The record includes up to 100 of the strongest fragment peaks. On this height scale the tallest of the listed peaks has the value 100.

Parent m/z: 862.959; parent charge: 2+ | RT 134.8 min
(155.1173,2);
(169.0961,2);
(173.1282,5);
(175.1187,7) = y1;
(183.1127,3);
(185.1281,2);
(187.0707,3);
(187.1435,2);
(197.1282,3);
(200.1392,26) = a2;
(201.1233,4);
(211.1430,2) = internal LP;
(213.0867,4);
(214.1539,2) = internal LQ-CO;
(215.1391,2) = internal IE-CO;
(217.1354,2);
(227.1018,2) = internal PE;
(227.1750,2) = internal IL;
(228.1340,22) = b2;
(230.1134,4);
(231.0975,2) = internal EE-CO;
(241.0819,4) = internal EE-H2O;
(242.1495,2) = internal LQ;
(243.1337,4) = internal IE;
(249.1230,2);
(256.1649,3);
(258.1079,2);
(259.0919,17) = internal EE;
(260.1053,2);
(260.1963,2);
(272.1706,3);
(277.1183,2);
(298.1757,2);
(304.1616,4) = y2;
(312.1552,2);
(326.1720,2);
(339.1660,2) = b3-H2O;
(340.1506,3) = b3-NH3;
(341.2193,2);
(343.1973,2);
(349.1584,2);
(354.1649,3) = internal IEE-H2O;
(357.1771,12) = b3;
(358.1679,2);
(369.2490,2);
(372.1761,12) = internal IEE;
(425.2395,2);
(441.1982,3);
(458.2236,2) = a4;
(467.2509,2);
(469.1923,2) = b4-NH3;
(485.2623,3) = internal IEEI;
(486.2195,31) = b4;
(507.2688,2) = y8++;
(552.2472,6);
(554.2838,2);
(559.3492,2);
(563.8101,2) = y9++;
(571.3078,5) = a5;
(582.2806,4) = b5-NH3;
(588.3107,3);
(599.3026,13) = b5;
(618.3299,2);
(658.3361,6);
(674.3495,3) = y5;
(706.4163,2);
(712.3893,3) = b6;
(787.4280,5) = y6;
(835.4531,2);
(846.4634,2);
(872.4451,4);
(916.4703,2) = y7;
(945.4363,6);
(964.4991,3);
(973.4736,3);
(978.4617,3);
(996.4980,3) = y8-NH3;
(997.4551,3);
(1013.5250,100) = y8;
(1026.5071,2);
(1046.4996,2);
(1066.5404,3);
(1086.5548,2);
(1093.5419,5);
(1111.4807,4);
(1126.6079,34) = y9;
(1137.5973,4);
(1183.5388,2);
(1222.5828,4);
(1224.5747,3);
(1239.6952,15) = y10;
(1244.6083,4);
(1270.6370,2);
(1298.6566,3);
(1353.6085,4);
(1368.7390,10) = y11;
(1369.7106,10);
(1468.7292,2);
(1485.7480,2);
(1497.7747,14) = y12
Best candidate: NIEEILPELQLEER, secure, 99%
PTMs: none
Monoisotopic mass: 1723.8992 Da
Bonds covered: 10 of 13
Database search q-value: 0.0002
Source protein: Small ribosomal subunit protein uS5 (rpsE, O67563)
Protein positions: 18-31
Protein's organism: Aquifex aeolicus
Precursor neutral mass: 1723.903 Da
Cleavage: one end was not made by the enzyme
Residues the ladder does not order: N1-I2, Q10-E12

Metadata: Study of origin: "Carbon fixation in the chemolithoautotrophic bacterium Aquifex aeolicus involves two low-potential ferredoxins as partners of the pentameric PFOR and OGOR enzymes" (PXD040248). Source organism: Aquifex aeolicus. Conditions of this sample: strain: VF5; material: cells; medium: SME mineral medium with thiosulfate under H2/CO2; time: late exponential phase; extract: total protein extract (5% SDS), S-Trap digestion. Enzyme: trypsin. Spectra were recorded on Q Exactive using HCD fragmentation.